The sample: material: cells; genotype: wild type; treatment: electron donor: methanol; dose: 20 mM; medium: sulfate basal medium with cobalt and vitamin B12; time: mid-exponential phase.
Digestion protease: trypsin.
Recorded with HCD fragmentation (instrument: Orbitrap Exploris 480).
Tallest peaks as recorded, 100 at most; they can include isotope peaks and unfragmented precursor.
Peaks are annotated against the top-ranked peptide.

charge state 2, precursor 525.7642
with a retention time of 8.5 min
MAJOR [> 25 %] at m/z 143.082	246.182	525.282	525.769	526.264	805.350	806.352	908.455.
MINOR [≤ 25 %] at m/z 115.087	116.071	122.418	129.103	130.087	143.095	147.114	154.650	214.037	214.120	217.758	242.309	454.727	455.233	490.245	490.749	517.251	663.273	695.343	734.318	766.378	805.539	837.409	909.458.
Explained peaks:
- 147.11: y(1) +K
- 246.18: y(2) +V
- 695.34: y(6)
- 766.38: y(7) +A
- 837.41: y(8) +A
- 908.46: y(9) +A
- 454.73: y(9)++
- 490.25: y(10)++ +A
- 143.08: b(2) +AA
- 214.12: b(3) +A
- 805.35: b(9)
- 129.10: y(1)-H2O
- 130.09: y(1)-NH3
- 115.09: a(2)
- 517.25: precursor-NH3++
- 525.77: precursor++
- 455.23: y(9)++ M+1
- 490.75: y(10)++ M+1
- 806.35: b(9) M+1
- 909.46: y(9) M+1
Possible peptides: {"AAAAATNPDVK, carrying a sodium ion in place of a proton (+21.982 Da) at an undetermined site": 0.90}
Neutral mass: 1049.514 Da